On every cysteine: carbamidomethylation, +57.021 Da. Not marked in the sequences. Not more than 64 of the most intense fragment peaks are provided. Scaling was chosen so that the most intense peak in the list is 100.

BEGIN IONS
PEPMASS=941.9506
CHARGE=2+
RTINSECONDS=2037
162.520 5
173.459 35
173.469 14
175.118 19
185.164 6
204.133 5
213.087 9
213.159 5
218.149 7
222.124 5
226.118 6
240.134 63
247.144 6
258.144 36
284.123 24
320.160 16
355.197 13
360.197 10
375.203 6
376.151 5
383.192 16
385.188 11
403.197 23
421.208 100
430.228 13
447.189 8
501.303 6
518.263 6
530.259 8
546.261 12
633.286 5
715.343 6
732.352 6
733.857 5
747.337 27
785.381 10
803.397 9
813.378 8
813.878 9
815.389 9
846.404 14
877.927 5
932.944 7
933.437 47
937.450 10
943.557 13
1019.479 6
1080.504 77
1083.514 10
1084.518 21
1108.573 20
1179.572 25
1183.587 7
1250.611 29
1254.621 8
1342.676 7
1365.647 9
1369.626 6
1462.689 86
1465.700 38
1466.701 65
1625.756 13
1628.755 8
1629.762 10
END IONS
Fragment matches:
175.12  y1
360.20  y3
546.26  y5
747.34  y7
846.40  y8
933.44  y9
1080.50  y10
1179.57  y11
1250.61  y12
1365.65  y13
1462.69  y14
1625.76  y15
813.38  y15(2+)
258.14  b2
421.21  b3
518.26  b4
633.29  b5
803.40  b7
240.13  b2-H2O
403.20  b3-H2O
785.38  b7-H2O
1019.48  b9-H2O
932.94  p-H2O(2+)
213.09  internal PD
247.14  internal VF
284.12  internal PDA
376.15  internal YPD
383.19  internal PDAV
447.19  internal YPDA
530.26  internal PDAVF
813.88  y15(2+) M+1
Potential peptides:
  EKYPDAVFSVSNGENAR (prob. 99%)
PTMs: none; Calculated mass: 1881.8857 Da; Precursor error: +0.5 ppm

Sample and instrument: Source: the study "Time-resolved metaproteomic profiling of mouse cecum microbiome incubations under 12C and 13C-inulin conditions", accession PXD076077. Protease: trypsin. Fragmentation: HCD; instrument: Orbitrap Fusion.